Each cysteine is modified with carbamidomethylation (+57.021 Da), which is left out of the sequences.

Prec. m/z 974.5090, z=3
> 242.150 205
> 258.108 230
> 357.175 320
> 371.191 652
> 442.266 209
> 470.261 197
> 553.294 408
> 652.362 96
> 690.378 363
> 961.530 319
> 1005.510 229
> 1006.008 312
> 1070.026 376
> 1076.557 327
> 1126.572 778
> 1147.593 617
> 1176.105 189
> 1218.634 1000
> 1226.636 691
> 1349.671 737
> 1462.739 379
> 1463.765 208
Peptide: LGAEVTVLEALDTFLMAADTAVSKEAQK
Assignment confidence: 99%
Modifications: none
Calculated mass: 2920.5103 Da
Precursor mass error: -1.8 ppm
Explained intensity: 98%
Measured neutral mass: 2920.505 Da
Peak identities:
| m/z | ion |
|---|---|
| 690.378 | y6 |
| 961.530 | y9 +TAV |
| 1076.557 | y10 +D |
| 1147.593 | y11 +A |
| 1218.634 | y12 +A |
| 1349.671 | y13 +M |
| 1462.739 | y14 +L |
| 1005.510 | y19^2+ |
| 1070.026 | y20^2+ +E |
| 1126.572 | y21^2+ +L |
| 1176.105 | y22^2+ +V |
| 1226.636 | y23^2+ +T |
| 242.150 | b3 +LGA |
| 371.191 | b4 +E |
| 470.261 | b5 +V |
| 553.294 | b6-H2O |
| 652.362 | b7-H2O |
| 442.266 | a5 |
| 258.108 | internal-GAE |
| 357.175 | internal-GAEV |
| 1006.008 | y19^2+ isotope |

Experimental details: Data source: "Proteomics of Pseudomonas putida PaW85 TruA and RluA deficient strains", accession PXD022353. The sample is from Pseudomonas putida KT2440. Sample details: strain: PaW85 (KT2440 isogenic); material: whole cells; genotype: wild type; medium: M9 glucose + casamino acids; time: mid-log phase. Proteins were subjected to digestion with trypsin. Mass spectrometer: LTQ Orbitrap XL.